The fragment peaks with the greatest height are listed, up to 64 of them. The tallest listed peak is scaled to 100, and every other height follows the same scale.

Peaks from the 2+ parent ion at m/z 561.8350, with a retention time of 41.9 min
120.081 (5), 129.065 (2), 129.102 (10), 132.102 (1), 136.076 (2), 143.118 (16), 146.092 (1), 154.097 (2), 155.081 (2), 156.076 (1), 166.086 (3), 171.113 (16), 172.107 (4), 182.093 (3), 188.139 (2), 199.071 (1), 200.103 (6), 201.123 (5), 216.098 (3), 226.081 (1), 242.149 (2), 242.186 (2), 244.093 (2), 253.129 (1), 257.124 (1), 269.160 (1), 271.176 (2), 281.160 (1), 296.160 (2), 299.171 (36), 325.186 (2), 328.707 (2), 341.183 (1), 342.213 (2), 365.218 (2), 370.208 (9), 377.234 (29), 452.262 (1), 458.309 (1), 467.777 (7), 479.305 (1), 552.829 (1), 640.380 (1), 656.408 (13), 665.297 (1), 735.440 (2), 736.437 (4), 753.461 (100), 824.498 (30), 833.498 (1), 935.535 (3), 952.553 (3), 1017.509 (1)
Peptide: GLQAPPTRIGL
Confidence: 99%
Elemental formula: C50H87N15O14 | Calculated mass: 1121.6557 Da | Mass error: -0.2 ppm | Share of listed intensity explained: 82% | Measured neutral mass: 1121.655 Da
Fragment ions: 132.102 y1+; 143.118 a2+; 171.113 b2+; 172.107 internal QA-CO; 200.103 internal QA; 242.149 internal LQ; 271.176 a3+; 281.160 b3-H2O+; 296.160 internal PPT; 299.171 b3+; 328.707 y6++; 342.213 a4+; 370.208 b4+; 377.234 y7++; 452.262 internal PPTR; 458.309 y4+; 467.777 b9++; 552.829 parent-H2O++; 656.408 y6+; 736.437 y7-NH3+; 753.461 y7+; 824.498 y8+; 935.535 y9-NH3+; 952.553 y9+

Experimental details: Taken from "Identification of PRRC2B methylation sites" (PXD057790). Species: Homo sapiens. Experimental condition: strain: HEK 293T; extract: chymotrypsin digest. The digest was prepared with chymotrypsin. Fragment spectra were generated by HCD and measured on Q Exactive.